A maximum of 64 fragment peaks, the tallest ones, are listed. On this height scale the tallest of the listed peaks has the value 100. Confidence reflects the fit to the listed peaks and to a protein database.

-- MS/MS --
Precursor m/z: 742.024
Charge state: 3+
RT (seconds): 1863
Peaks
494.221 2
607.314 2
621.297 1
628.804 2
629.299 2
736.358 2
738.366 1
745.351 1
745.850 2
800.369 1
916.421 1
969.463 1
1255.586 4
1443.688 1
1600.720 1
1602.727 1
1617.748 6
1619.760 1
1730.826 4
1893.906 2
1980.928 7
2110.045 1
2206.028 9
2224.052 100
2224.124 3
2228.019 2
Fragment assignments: {"621.30": "y(6)", "916.42": "y(9)", "1255.59": "y(12)", "745.35": "y(14)++", "1617.75": "y(15)", "1730.83": "y(16)", "1893.91": "y(17)", "1980.93": "y(18)", "494.22": "b(4)", "607.31": "b(5)", "969.46": "b(8)", "1600.72": "y(15)-NH3", "800.37": "y(15)-H2O++", "736.36": "precursor-NH3+++", "2224.05": "precursor", "745.85": "y(14)++ isotope"}
ID: DKSYIQSFPNQGHTMNASAK, 90%
Calculated monoisotopic mass: 2223.0379 Da | Explained intensity: 85% | Cleavages seen: 8 of 19 | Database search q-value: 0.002 | From protein: Alpha/beta hydrolase (D1632_03905, A0A3M7LG72) | Residues: 283-302 | Protein's organism: Chryseobacterium nematophagum | Precursor neutral mass: 2223.050 Da

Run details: Biological source: Chryseobacterium nematophagum. Peptides were generated by digestion with trypsin. The mass spectrometer was timsTOF HT.